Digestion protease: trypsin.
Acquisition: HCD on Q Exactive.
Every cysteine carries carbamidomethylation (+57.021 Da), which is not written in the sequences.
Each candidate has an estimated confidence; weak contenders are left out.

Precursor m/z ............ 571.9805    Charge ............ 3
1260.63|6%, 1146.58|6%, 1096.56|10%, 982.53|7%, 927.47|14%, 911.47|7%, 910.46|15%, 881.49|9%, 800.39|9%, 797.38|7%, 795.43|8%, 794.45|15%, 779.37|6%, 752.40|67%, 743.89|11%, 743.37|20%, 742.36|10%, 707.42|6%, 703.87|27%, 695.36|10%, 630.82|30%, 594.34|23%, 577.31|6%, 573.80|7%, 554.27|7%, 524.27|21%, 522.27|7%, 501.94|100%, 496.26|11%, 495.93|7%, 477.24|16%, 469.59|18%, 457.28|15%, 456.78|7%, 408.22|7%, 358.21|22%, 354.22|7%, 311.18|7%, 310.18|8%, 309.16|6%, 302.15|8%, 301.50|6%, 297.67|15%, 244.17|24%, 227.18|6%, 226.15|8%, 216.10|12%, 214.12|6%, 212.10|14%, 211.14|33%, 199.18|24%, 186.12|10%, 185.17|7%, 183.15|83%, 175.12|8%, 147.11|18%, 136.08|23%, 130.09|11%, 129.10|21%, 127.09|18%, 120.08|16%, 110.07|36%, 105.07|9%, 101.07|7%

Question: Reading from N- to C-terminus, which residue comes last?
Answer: K = lysine.

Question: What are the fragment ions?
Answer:
147.11: y1
244.17: y2
358.21: y3
457.28: y4
594.34: y5
297.67: y5++
707.42: y6
354.22: y6++
794.45: y7
881.49: y8
982.53: y9
703.87: y13++
469.59: y13+++
752.40: y14++
501.94: y14+++
211.14: b2
129.10: y1-H2O
130.09: y1-NH3
226.15: y2-H2O
577.31: y5-NH3
695.36: y13-NH3++
743.89: y14-NH3++
183.15: a2
186.12: NV-CO internal
212.10: PN internal
214.12: NV internal
216.10: NT internal
309.16: PPN internal
408.22: PPNV internal
522.27: PPNVN internal
110.07: immonium H

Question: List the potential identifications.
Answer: PLPPNVNTSSIHVNPK
Confidence: near certain, 99%